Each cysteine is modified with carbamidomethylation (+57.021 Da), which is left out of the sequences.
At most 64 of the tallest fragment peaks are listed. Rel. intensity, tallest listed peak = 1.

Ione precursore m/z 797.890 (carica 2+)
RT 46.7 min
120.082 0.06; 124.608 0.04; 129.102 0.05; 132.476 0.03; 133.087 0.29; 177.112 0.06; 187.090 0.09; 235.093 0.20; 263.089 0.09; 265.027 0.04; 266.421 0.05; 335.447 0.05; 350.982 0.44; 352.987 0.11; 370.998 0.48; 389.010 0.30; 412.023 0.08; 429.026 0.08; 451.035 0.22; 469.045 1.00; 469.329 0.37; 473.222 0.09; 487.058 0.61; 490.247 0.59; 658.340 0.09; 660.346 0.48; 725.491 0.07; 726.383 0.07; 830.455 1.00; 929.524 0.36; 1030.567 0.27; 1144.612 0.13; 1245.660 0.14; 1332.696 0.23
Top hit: MMSTNTVGLGLPMSR
Confidence: firm, 99%
Could also be: nothing close
Modified residues: none; Elemental formula: C65H115N19O21S3; Intensity explained: 44%; Backbone bonds with an ion: 8 of 14; From protein: Clathrin interactor 1 (CLINT1, Q14677); Residues: 444-458; Species: Homo sapiens; Precursor neutral mass: 1593.765 Da; Order taken from the database: G8-L9, G10-L11, P12-R15
Fragment matches: 490.247 (y4), 660.346 (y6), 830.455 (y8), 929.524 (y9), 1030.567 (y10), 1144.612 (y11), 1245.660 (y12), 1332.696 (y13), 263.089 (b2), 473.222 (y4-NH3), 658.340 (y13-NH3++), 235.093 (a2)

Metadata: The origin of the sample is Homo sapiens. Acquired with HCD fragmentation.